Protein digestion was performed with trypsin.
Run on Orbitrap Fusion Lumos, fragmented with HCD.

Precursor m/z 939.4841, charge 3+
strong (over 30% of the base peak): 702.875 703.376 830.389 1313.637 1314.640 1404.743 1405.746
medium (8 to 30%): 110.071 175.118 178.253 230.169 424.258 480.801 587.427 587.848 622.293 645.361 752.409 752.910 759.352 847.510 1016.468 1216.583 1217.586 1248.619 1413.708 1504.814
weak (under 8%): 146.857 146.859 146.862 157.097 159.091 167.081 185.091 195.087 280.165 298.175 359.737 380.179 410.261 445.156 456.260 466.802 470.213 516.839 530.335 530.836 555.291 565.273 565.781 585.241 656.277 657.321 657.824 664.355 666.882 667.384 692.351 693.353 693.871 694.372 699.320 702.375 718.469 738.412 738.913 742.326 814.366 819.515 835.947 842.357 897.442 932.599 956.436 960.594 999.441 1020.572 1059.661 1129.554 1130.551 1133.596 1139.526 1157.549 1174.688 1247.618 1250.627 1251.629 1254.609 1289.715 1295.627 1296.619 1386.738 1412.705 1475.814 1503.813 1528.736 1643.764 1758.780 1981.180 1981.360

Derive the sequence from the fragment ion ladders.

Precursor record: m/z 939.4841 | charge 3+ | neutral mass 2815.430 Da.

y-ion series, C-terminus onward, starting at 19.018 (water plus a proton):
y1 175.118: +156.100 = R
y? 565.273: +390.155 = an unassigned stretch
y? 622.293: +57.020 = G
y? 759.352: +137.059 = H
y? 830.389: +71.037 = A
y? 1016.468: +186.079 = W
y? 1129.554: +113.086 = L/I
y? 1216.583: +87.029 = S
y? 1313.637: +97.054 = P
y? 1412.705: +99.068 = V
How far from the last y ion to MH+? 1403.73 = an unassigned stretch

b series, N-terminal residue first, counted from a proton (1.007):
b1 587.427: +586.420 = K(+229.16) with the terminal +229.16
b2 718.469: +131.042 = M
b3 847.510: +129.041 = E
b4 960.594: +113.084 = L/I
b5 1059.661: +99.067 = V
b6 1174.688: +115.027 = D
b7 1289.715: +115.027 = D
b8 1404.743: +115.028 = D
b9 1503.813: +99.070 = V

What the steps support is (tmt)-K(tmt)MELVDDDVPSLWAHG[gap 390.155]R; they leave the rest open. L is written for L/I.

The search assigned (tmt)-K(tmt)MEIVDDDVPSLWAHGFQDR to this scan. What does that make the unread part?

390.155: FQD, 390.154 by calculation
Total: 2815.437 Da calculated, 2815.430 Da from the precursor.

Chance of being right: 0.99
Labelled peaks: 175.118 is y1 +R, 565.273 is y4 +FQD, 622.293 is y5 +G, 759.352 is y6 +H, 380.179 is y6^2+, 830.389 is y7 +A, 1016.468 is y8 +W, 1129.554 is y9 +L, 1216.583 is y10 +S, 1313.637 is y11 +P, 657.321 is y11^2+, 1412.705 is y12 +V, 587.427 is b1 +(tmt)-K(tmt), 718.469 is b2 +M, 359.737 is b2^2+, 847.510 is b3 +E, 424.258 is b3^2+, 960.594 is b4 +I, 480.801 is b4^2+, 1059.661 is b5 +V, 530.335 is b5^2+, 1174.688 is b6 +D, 587.848 is b6^2+, 1289.715 is b7 +D, 645.361 is b7^2+, 1404.743 is b8 +D, 702.875 is b8^2+, 1503.813 is b9 +V, 752.409 is b9^2+, 742.326 is y6-NH3, 999.441 is y8-NH3, 1295.627 is y11-H2O, 1296.619 is y11-NH3, 1386.738 is b8-H2O, 693.871 is b8-H2O^2+, 819.515 is a3, 932.599 is a4, 1475.814 is a9, 157.097 is int PS-CO, 167.081 is int PS-H2O, 185.091 is int PS, 195.087 is int HG, 280.165 is int PSL-H2O, 298.175 is int PSL, 445.156 is int VDDD, 470.213 is int HGFQ, 555.291 is int PSLWA, 692.351 is int PSLWAH, 110.071 is immonium H, 159.091 is immonium W, 230.169 is whole tag, 530.836 is b5^2+ isotope, 657.824 is y11^2+ isotope, 694.372 is b8-H2O^2+ isotope, 703.376 is b8^2+ isotope, 752.910 is b9^2+ isotope, 1130.551 is y9 isotope, 1217.586 is y10 isotope, 1314.640 is y11 isotope, 1405.746 is b8 isotope, 1413.708 is y12 isotope, 1504.814 is b9 isotope